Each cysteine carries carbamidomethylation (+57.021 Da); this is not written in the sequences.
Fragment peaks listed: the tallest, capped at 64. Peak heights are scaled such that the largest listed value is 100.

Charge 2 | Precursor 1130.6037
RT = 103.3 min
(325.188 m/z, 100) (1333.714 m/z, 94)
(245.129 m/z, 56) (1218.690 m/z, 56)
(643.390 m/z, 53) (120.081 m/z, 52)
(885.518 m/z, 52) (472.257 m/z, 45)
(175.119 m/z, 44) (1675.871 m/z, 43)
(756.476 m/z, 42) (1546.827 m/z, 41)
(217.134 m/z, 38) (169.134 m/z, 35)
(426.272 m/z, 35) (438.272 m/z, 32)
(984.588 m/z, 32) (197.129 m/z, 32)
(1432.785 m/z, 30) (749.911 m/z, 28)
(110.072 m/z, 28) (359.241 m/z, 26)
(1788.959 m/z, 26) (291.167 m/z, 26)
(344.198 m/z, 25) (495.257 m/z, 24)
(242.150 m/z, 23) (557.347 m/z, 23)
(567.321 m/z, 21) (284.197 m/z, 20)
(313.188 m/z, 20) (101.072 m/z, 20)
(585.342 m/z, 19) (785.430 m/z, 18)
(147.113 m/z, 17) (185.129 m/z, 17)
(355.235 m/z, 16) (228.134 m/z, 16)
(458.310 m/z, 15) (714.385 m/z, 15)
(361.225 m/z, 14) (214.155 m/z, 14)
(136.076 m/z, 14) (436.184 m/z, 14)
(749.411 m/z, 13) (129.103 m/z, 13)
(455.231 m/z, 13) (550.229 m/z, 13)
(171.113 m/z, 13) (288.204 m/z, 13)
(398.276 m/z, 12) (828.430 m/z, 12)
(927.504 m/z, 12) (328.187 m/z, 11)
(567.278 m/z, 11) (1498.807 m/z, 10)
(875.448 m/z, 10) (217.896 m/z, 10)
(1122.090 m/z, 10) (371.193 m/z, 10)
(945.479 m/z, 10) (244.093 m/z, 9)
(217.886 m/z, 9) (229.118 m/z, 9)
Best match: FPVQLENVDSFVELGQVALR (prob. 99%)
PTMs: none
Monoisotopic mass: 2259.1899 Da
Mass error: +1.3 ppm
Bonds covered: 16 of 19
Protein: Nicastrin (NCSTN, Q92542)
Taxon: Homo sapiens
Neutral mass: 2259.193 Da
Order taken from the database: F1-P2, S10-F11, G15-Q16
What each peak is:
101.072	immonium Q
120.081	immonium F
169.134	internal-PV-CO
171.113	internal-LG
175.119	y1+
185.129	internal-AL
197.129	internal-PV
214.155	internal-QL-CO
217.134	a2+
228.134	internal-VQ
229.118	internal-VE
242.150	internal-QL
244.093	internal-EN
245.129	b2+
284.197	internal-VAL
288.204	y2+
325.188	internal-PVQ
344.198	b3+
359.241	y3+
371.193	internal-QLE
438.272	internal-PVQL
455.231	b4-NH3+
458.310	y4+
472.257	b4+
557.347	a5+
585.342	b5+
643.390	y6+
714.385	b6+
756.476	y7+
828.430	b7+
885.518	y8+
927.504	b8+
984.588	y9+
1122.090	prec-NH3++
1218.690	y11+
1333.714	y12+
1432.785	y13+
1546.827	y14+
1675.871	y15+
1788.959	y16+

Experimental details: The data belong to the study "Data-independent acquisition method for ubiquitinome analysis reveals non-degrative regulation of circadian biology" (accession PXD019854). The sample was obtained from Homo sapiens. The sample: strain: U2OS; material: cells; treatment: MG132 (proteasome inhibitor); dose: 10 µM; time: 4 h; medium: DMEM with 10% fetal bovine serum; extract: diGly (K-ε-GG) antibody enrichment; fraction: pool P1. Proteins were digested with trypsin. Spectra were recorded on Q Exactive using HCD fragmentation.